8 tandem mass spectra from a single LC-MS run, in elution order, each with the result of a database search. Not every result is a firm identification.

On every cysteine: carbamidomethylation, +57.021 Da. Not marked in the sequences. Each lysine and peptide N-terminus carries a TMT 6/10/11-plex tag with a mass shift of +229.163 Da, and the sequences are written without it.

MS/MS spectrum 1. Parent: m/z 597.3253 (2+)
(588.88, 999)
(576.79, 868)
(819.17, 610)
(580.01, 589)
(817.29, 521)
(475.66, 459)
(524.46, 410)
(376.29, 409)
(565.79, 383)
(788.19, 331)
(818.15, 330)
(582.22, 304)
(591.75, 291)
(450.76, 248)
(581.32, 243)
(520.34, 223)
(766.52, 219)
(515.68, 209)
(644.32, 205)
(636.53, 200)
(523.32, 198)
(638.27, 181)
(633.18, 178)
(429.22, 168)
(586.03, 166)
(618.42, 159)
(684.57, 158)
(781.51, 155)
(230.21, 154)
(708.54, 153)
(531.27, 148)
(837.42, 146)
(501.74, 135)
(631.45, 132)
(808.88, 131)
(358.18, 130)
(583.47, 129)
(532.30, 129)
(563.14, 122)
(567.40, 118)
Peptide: unidentified

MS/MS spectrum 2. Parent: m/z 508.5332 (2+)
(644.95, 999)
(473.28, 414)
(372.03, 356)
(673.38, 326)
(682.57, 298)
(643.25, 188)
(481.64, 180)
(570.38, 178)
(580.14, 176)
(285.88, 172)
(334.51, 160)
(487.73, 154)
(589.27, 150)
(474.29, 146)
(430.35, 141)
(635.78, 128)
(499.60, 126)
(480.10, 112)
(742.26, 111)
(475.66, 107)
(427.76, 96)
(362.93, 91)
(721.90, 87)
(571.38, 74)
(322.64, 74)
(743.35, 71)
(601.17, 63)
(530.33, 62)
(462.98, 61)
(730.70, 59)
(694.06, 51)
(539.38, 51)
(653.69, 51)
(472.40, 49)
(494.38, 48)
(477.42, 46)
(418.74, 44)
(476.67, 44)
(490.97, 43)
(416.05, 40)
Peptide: unidentified

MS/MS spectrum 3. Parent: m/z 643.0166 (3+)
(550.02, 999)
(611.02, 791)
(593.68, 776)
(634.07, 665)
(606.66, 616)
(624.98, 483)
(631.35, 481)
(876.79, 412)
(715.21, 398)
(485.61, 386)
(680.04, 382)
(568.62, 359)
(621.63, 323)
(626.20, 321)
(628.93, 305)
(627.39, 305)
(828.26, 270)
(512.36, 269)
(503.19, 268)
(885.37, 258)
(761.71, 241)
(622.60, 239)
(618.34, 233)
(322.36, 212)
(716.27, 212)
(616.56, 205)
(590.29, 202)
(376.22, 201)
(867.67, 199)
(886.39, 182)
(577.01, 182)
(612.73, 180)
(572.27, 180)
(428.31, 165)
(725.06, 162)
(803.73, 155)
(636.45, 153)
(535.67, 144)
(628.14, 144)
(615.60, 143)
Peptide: unknown

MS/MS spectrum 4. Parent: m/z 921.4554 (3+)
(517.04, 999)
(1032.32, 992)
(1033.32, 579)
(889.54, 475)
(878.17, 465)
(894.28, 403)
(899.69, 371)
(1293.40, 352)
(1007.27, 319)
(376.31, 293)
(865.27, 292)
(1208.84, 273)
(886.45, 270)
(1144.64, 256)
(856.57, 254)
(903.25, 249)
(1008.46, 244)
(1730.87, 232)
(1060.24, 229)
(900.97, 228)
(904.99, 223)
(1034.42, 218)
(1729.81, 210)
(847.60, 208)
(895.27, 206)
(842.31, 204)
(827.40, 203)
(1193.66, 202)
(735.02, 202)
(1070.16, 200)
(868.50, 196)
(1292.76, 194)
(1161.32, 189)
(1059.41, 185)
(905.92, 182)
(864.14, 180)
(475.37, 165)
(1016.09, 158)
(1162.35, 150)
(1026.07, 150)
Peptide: not identified

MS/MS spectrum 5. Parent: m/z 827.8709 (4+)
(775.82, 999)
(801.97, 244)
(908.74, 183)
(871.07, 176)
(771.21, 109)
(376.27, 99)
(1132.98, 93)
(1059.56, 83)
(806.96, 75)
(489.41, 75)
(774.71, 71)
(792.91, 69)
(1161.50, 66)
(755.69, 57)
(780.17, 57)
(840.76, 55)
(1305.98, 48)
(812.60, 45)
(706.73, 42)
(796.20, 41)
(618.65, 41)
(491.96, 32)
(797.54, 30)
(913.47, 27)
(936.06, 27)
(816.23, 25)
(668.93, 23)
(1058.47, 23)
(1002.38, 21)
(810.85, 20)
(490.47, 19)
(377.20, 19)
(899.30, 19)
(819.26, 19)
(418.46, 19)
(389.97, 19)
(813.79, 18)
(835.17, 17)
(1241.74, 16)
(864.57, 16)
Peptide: no confident match

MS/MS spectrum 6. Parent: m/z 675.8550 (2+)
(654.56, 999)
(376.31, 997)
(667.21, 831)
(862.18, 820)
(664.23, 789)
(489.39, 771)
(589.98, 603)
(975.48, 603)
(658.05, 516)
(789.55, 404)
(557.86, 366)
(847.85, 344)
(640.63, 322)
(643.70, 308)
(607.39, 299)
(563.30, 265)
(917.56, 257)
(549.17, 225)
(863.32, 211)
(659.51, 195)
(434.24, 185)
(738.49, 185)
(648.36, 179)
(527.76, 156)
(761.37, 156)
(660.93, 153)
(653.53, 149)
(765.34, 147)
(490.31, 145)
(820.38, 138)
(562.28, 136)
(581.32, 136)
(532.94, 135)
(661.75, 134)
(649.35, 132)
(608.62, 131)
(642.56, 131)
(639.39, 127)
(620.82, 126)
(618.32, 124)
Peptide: GM[Oxidation]EEPGEK [tentative]
Peak identities:
376.31	y(1)+
667.21	prec-H2O++
975.48	b(7)+
789.55	b(5)+
563.30	b(3)+
917.56	y(6)+
659.51	y(4)+
434.24	b(2)+
761.37	a(5)+
562.28	y(3)+
532.94	y(7)++

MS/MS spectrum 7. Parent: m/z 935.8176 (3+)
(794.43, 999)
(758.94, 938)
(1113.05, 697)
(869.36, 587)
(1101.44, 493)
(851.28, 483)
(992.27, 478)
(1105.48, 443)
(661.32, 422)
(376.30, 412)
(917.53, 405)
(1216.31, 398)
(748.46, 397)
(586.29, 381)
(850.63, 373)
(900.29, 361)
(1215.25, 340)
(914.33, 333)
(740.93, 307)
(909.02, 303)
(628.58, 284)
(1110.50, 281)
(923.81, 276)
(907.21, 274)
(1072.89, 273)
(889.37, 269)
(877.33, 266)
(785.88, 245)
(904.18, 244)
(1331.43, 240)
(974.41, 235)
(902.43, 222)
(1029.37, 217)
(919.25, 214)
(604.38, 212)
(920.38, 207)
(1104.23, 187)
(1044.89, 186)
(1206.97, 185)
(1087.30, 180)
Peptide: unknown

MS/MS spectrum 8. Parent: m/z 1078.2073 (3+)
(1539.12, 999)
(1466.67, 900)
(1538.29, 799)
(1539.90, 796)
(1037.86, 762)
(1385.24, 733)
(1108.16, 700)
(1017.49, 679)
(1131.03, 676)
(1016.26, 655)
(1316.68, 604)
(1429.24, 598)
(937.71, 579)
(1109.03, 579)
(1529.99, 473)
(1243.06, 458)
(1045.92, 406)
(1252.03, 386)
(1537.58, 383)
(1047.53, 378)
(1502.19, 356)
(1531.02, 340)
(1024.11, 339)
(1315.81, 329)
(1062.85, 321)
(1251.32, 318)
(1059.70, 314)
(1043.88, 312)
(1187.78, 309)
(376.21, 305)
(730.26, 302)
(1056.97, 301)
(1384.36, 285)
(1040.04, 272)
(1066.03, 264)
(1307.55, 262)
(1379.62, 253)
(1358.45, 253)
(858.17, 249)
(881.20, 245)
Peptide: unknown

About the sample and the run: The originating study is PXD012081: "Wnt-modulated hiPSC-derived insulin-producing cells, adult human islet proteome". Source organism: Homo sapiens. Sample details: run type: fraction series; material: hiPSC-derived pancreatic endocrine cells and adult pancreatic islets (mixed in TMT pool); extract: basic pH reversed-phase peptide fraction. Digestion protease: trypsin. Peptides were fragmented with CID and the spectra were recorded on Orbitrap Fusion. Fragment m/z values are accurate only to about 0.5.